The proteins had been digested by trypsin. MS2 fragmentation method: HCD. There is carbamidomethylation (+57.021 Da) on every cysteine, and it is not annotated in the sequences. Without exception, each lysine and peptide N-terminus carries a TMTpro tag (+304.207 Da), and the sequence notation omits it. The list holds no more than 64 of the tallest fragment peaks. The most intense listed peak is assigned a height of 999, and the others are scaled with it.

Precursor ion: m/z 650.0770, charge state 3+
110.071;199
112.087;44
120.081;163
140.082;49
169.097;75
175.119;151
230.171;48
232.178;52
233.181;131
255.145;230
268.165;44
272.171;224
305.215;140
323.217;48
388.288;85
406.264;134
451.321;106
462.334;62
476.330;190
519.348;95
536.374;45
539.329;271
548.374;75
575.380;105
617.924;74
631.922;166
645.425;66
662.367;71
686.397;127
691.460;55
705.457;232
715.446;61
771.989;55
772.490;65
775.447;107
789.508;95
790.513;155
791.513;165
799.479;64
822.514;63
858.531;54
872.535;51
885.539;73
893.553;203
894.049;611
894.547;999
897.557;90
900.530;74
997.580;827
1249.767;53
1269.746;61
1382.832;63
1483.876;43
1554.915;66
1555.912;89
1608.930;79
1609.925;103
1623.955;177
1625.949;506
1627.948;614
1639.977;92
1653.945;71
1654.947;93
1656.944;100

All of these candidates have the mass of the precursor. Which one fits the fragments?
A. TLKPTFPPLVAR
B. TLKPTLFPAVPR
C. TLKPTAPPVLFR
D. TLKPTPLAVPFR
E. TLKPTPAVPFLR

TLKPTLFPAVPR, labeled B.

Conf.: confident, 99%
Peak identities:
| m/z | ion |
|---|---|
| 997.580 | y9 |
| 539.329 | y5 |
| 705.457 | b7 2+ |
| 255.145 | y2-NH3 |
| 272.171 | y2 |
| 476.330 | b3 2+ |
| 631.922 | b6 2+ |
| 120.081 | imm. F |
| 175.119 | y1 |
| 305.215 | whole tag |
| 406.264 | b1 |
| 686.397 | y6 |
| 575.380 | b5 2+ |
| 519.348 | b2 |
| 789.508 | b9 2+ |
| 900.530 | y8 |
| 772.490 | y11 2+ isotope |
| 799.479 | y7 |
| 715.446 | y10 2+ |
| 771.989 | y11 2+ |
| 268.165 | int(PAV) |
| 112.087 | imm. R-NH3 |